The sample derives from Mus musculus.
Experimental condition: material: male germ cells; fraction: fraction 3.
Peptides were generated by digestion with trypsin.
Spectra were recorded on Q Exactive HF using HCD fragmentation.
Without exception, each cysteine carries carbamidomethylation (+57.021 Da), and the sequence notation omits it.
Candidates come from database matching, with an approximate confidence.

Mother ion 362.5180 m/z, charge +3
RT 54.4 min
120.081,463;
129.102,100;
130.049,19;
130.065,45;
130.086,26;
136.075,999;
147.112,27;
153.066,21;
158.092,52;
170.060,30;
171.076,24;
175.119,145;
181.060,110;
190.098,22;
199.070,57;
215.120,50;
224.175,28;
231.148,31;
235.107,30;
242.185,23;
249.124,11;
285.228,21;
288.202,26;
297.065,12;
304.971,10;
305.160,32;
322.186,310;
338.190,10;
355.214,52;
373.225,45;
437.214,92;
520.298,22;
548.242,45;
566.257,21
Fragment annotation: 175.119 = y1 +R, 322.186 = y2 +F, 437.214 = y3 +D, 566.257 = y4 +E, 242.185 = b2 +KL, 373.225 = b3 +M, 520.298 = b4 +F, 158.092 = y1-NH3, 305.160 = y2-NH3, 548.242 = y4-H2O, 224.175 = b2-H2O, 355.214 = b3-H2O, 120.081 = imm F
Possible sequences: {"KLMFEDFR": "near certain"}
Mods: none | Chemical formula: C50H76N12O13S | Precursor error: -4.9 ppm | Intensity explained: 44% | Backbone bonds with an ion: 6 of 7 | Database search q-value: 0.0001 | Precursor neutral mass: 1084.532 Da | Order not shown by the fragments: K1-L2